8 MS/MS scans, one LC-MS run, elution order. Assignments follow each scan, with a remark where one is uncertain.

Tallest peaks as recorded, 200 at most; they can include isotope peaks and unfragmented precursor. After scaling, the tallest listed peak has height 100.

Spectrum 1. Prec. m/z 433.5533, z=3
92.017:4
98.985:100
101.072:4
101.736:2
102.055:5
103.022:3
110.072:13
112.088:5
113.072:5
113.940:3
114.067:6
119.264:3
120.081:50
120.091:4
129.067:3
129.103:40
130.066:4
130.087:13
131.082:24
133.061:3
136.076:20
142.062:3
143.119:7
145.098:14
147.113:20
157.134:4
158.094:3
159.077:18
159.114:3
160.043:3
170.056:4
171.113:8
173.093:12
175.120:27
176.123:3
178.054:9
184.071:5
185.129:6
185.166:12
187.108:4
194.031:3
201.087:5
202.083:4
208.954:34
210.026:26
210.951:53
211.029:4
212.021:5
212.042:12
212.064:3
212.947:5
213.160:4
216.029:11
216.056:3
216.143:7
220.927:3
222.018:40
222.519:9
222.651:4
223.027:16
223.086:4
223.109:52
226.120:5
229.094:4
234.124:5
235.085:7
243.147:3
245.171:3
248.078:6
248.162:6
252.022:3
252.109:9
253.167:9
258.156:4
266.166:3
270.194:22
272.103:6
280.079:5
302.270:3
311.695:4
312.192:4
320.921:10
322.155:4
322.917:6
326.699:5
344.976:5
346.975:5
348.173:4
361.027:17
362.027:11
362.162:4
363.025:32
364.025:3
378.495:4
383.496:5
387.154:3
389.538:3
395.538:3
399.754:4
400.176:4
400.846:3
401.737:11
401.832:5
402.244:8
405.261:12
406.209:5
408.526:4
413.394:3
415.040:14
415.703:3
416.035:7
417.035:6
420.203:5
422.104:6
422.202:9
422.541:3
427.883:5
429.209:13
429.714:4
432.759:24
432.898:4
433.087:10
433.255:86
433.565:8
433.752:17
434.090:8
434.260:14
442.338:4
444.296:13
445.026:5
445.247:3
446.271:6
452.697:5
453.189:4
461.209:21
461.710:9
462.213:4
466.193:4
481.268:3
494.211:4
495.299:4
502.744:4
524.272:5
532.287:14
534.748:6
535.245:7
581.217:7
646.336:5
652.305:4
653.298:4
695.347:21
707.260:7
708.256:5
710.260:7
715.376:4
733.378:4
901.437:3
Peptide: unknown

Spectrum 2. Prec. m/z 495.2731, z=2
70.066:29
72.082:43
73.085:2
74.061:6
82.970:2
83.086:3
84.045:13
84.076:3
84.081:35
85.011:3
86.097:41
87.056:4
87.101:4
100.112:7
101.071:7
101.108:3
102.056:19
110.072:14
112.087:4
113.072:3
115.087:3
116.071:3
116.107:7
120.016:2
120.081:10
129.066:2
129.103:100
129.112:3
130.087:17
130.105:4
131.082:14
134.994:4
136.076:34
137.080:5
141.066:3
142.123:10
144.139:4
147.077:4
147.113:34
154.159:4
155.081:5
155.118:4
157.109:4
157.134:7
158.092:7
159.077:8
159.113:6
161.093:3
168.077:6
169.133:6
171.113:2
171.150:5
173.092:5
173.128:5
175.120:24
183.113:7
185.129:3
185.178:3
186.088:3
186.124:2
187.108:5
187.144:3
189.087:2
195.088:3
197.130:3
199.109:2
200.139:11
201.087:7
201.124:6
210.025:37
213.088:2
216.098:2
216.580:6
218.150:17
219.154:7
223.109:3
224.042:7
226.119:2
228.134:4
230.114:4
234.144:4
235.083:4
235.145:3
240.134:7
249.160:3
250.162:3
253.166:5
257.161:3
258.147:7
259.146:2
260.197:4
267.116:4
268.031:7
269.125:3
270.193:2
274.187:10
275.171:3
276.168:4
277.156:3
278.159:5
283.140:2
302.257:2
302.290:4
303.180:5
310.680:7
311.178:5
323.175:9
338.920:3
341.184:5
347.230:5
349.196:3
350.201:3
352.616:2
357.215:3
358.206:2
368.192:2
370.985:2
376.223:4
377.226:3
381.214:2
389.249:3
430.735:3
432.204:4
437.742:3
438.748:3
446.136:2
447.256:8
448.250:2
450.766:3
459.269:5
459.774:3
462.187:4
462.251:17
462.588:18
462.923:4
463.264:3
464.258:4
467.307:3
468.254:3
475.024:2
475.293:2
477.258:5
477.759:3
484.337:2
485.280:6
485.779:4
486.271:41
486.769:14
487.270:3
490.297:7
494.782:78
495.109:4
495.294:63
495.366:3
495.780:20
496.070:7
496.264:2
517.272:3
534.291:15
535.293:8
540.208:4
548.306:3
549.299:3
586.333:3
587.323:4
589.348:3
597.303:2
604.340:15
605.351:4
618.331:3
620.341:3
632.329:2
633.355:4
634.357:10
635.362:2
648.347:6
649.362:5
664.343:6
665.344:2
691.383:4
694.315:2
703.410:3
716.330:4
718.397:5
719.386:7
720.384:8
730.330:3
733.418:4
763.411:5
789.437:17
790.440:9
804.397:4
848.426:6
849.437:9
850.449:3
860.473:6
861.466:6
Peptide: none found
A peptide near this m/z would explain some peaks: IRQSYAEVSATQK (3+), giving 147.113 is y1, 270.193 is b2, 275.171 is y2, 447.256 is y4, 485.280 is b4, 534.291 is y5, 633.355 is y6, 648.347 is b5, 719.386 is b6, 848.426 is b7

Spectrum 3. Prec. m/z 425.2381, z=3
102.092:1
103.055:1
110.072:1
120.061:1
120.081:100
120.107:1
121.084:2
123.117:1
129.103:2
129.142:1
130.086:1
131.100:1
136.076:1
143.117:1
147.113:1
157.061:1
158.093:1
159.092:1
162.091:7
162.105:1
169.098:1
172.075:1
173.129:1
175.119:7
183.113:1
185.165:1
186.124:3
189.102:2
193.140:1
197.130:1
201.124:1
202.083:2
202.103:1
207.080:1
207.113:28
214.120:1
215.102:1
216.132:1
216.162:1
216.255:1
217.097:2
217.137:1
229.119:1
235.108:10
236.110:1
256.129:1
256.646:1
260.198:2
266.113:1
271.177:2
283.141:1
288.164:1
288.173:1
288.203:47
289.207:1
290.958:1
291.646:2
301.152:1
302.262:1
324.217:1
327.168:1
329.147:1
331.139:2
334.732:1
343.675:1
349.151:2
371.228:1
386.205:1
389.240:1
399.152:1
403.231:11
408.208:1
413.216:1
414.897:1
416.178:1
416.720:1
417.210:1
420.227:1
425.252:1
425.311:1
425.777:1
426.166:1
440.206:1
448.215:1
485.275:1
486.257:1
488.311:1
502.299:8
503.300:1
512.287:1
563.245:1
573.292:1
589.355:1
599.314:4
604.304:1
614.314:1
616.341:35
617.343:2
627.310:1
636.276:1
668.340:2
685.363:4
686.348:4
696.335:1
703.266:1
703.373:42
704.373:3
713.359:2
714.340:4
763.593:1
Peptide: unassigned
A peptide near this m/z would explain some peaks: FSNVDIR (2+), giving 175.119 is y1, 235.108 is b2, 288.203 is y2, 349.151 is b3, 403.231 is y3, 448.215 is b4, 502.299 is y4, 563.245 is b5, 616.341 is y5, 703.373 is y6

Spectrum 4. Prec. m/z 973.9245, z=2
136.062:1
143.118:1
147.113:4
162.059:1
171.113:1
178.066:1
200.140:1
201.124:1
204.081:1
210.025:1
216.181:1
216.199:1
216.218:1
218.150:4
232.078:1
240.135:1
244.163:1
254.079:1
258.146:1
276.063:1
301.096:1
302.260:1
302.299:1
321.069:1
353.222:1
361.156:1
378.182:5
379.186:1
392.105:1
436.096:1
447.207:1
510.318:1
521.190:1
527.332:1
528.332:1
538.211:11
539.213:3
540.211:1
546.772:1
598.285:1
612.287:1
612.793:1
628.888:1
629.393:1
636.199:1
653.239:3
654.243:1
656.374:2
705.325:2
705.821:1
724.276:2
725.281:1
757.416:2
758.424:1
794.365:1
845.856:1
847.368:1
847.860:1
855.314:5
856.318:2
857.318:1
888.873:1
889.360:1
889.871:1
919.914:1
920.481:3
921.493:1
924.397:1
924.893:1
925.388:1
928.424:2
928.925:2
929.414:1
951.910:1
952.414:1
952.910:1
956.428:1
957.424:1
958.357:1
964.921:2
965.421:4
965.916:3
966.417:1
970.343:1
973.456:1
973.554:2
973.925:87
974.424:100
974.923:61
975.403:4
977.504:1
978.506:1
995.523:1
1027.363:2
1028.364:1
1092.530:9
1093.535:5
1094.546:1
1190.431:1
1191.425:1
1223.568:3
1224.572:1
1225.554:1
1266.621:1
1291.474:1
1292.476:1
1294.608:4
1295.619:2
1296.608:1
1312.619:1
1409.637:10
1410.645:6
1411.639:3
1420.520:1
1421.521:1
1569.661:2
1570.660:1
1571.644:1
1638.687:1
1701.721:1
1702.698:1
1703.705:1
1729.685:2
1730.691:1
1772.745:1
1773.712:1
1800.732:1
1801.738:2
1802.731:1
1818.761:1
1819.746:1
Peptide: unknown

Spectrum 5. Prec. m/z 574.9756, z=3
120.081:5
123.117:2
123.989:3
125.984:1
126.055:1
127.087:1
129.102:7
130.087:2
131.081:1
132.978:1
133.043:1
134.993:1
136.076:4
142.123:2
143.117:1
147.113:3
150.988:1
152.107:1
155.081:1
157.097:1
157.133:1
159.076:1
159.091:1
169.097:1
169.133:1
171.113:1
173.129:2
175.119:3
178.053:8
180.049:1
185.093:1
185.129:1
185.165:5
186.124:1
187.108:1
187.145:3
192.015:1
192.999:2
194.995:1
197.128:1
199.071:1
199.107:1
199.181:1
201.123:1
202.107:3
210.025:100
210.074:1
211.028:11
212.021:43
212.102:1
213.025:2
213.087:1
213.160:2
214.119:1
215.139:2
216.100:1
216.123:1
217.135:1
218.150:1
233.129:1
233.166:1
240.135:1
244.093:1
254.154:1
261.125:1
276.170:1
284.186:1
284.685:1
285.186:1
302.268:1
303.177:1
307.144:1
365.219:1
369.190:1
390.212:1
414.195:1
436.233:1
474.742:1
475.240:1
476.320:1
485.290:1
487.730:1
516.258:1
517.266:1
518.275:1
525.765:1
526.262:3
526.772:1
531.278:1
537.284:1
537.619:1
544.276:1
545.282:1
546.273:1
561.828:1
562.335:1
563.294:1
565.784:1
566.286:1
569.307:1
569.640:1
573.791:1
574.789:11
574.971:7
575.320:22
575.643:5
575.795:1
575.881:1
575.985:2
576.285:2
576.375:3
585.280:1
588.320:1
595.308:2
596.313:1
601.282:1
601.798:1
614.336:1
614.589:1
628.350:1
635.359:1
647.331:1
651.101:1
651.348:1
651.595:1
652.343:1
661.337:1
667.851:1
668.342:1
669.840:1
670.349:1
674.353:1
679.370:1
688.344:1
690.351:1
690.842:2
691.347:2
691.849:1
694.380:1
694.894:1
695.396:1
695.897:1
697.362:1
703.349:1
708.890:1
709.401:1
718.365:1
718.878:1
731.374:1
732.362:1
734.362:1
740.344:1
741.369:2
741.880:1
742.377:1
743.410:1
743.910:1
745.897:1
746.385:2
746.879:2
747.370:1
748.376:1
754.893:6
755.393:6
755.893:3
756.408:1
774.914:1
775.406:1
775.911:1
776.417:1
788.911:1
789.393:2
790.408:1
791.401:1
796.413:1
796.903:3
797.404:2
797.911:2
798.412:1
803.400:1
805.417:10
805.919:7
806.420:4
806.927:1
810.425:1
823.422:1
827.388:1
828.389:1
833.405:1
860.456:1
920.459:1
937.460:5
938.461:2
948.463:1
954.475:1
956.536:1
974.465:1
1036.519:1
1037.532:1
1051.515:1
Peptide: LTGLNRPVRDFFC(+57.02)K - good
Annotated peaks: 805.417 is y13^2, 805.919 is y13^2 isotope, 574.971 is parent^3, 129.102 is y1-H2O, 754.893 is y12^2, 755.393 is y12^2 isotope, 120.081 is Imm-F, 806.420 is y13^2 2nd isotope, 147.113 is y1, 796.903 is y13-NH3^2, 187.145 is a2, 526.262 is y8-NH3^2, 755.893 is y12^2 2nd isotope, 797.911 is y13-NH3^2 2nd isotope, 215.139 is b2, 746.385 is y12-NH3^2, 797.404 is y13-NH3^2 isotope, 130.087 is y1-NH3, 708.890 is b12^2, 798.412 is y13-NH3^2 3rd isotope, 1051.515 is y8-NH3, 788.911 is b13^2, 796.413 is y13-H2O^2, 569.307 is parent-NH3^3, 806.927 is y13^2 3rd isotope, 561.828 is b10^2, 537.284 is y13^3, 635.359 is b11^2, 133.043 is Imm-C(cam), 537.619 is y13^3 isotope, 307.144 is y2, 745.897 is y12-H2O^2, 197.128 is b2-H2O, 669.840 is y10^2, 601.282 is y4, 525.765 is y8-H2O^2, 569.640 is parent-NH3^3 isotope, 254.154 is b3-H2O, 562.335 is b10^2 isotope

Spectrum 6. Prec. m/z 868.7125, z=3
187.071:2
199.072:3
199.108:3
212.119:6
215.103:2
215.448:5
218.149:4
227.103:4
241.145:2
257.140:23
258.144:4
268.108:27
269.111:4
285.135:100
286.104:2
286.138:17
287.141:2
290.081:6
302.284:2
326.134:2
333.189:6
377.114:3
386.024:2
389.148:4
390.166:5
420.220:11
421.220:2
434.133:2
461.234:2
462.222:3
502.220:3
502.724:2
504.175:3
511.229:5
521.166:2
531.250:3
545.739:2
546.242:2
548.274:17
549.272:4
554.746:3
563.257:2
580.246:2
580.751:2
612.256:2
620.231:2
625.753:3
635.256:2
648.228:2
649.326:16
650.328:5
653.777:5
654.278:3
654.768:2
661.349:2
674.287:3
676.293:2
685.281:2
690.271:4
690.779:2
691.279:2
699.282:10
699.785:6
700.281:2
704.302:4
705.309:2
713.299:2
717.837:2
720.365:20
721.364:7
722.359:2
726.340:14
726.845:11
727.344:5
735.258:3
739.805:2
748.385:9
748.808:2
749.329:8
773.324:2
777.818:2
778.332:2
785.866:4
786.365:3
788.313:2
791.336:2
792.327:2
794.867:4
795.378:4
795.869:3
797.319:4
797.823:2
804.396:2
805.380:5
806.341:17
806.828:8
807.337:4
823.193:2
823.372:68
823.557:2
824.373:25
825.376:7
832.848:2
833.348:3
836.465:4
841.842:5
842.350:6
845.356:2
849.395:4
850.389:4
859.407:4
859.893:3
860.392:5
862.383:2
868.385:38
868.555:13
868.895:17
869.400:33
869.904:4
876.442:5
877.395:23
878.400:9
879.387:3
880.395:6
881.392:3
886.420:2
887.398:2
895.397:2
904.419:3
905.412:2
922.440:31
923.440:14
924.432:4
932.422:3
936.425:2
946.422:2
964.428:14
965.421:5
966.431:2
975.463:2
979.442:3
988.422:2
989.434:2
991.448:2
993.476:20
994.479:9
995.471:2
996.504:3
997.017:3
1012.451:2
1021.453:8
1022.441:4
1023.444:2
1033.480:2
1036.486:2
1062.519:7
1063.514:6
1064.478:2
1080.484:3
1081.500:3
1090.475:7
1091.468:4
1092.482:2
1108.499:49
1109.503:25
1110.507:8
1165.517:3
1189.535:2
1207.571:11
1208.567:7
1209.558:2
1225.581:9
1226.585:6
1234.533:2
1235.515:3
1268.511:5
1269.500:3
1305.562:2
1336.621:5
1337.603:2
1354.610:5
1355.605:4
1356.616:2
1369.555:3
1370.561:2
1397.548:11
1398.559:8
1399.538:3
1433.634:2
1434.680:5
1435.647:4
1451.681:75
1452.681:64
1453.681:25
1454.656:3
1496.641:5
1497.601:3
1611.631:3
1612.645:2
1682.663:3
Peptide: none found

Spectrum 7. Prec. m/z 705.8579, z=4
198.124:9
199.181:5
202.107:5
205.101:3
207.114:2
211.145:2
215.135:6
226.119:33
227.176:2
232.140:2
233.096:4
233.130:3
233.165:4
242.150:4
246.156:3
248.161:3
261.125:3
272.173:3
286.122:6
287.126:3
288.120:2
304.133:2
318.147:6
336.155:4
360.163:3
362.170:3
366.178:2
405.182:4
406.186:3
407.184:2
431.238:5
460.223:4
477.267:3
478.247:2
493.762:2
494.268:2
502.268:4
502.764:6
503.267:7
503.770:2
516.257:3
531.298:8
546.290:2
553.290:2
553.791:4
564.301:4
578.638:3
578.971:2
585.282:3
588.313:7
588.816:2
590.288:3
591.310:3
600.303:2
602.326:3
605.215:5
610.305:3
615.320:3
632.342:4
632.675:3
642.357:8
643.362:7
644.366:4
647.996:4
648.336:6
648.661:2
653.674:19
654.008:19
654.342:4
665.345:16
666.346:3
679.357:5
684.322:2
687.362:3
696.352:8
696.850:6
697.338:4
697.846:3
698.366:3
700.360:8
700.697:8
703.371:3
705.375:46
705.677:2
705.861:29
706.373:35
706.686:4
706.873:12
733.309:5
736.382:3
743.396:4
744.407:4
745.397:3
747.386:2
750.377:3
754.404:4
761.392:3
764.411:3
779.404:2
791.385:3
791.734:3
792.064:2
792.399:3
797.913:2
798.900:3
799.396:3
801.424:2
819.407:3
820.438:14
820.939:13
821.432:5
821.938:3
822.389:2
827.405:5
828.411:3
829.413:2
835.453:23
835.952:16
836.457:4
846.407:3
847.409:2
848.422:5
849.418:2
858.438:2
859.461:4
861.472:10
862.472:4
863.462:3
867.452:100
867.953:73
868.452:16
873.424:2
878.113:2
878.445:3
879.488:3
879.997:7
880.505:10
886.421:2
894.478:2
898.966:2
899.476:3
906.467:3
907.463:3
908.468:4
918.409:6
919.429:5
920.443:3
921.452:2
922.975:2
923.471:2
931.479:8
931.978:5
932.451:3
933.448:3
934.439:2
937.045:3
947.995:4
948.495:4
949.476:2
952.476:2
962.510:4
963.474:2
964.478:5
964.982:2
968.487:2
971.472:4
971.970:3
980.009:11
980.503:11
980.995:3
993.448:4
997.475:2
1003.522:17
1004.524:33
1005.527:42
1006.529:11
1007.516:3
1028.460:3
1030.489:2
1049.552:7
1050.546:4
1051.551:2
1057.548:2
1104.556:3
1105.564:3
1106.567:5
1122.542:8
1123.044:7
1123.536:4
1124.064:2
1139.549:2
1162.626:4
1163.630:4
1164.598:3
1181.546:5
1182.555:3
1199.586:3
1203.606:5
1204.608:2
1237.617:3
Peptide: no confident match

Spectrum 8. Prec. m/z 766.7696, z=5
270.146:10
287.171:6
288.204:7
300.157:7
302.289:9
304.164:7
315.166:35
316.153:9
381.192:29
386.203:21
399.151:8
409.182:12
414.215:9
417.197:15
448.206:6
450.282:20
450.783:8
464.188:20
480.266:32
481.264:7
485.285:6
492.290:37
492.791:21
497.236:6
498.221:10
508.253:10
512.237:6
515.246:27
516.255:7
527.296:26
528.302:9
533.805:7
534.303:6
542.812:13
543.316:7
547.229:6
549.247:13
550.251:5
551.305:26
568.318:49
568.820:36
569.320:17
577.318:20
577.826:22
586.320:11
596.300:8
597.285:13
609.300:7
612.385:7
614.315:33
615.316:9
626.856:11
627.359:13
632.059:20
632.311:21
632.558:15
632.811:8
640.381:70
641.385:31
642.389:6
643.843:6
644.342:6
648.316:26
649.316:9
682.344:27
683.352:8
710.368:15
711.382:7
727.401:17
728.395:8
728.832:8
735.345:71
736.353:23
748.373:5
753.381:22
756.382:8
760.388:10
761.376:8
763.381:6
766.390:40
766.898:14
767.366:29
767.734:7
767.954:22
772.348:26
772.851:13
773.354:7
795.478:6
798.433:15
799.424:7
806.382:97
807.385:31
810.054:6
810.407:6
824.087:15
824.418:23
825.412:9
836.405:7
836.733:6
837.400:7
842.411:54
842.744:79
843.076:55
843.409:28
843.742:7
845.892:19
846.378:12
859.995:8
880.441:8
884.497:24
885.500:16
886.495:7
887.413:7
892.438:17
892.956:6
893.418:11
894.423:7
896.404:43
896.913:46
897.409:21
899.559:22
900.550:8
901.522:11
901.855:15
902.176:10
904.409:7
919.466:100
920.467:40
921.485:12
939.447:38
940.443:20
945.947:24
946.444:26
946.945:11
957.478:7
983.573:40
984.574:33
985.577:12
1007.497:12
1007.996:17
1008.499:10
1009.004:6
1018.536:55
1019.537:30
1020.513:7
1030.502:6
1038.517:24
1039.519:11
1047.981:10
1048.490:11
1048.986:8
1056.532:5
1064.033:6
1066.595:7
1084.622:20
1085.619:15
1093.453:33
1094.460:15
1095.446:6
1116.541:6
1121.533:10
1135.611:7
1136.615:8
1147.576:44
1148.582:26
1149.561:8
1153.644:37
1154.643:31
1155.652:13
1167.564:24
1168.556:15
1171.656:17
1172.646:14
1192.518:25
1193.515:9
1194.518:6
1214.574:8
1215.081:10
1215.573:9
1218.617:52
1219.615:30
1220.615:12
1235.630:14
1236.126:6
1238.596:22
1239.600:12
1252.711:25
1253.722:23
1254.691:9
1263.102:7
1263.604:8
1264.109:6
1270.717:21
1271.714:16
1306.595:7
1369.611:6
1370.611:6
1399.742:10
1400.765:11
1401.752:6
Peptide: (+42.01)-MEDM(+15.99)SK(+14.02)VAEVLPGEDITEDEIKELGDKMHAELR - tentative; (+42.01)-M(+15.99)EDMSK(+14.02)VAEVLPGEDITEDEIKELGDKMHAELR - speculative
Annotated peaks (best match): 842.744 is y22^3 isotope, 843.076 is y22^3 2nd isotope, 842.411 is y22^3, 1093.453 is b9, 843.409 is y22^3 3rd isotope, 1192.518 is b10, 1038.517 is y9-H2O, 892.438 is y15^2, 1007.996 is y17^2 isotope, 1094.460 is b9 isotope, 1007.497 is y17^2, 1039.519 is y9-H2O isotope, 1008.499 is y17^2 2nd isotope, 1121.533 is y19^2, 1215.081 is y21^2 isotope, 1193.515 is b10 isotope, 1215.573 is y21^2 2nd isotope, 1214.574 is y21^2, 1263.604 is y22^2 isotope, 756.382 is y6, 304.164 is y5-H2O^2, 1263.102 is y22^2, 288.204 is y2, 1009.004 is y17^2 3rd isotope, 547.229 is b9^2, 1194.518 is b10 2nd isotope, 810.054 is y21^3, 1064.033 is y18^2, 1264.109 is y22^2 2nd isotope, 1056.532 is y9
Probably mixed in: YLHLLPFVTSVEN (2+), giving 414.215 is b3, 448.206 is y4, 527.296 is b4, 549.247 is y5, 640.381 is b5, 648.316 is y6, 884.497 is b7, 983.573 is b8, 1084.622 is b9, 1171.656 is b10, 1270.717 is b11

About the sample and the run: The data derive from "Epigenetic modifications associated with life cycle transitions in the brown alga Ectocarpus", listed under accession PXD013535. Species of origin: Ectocarpus siliculosus. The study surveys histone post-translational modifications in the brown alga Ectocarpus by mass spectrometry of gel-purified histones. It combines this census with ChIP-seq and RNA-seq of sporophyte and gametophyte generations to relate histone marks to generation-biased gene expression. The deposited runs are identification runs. Recorded for this sample: strain: Ec32; material: histones from isolated nuclei; extract: acid-extracted histones, SDS-PAGE gel band, protease digest. Digested with trypsin. Which instrument and fragmentation? Q Exactive HF-X and HCD.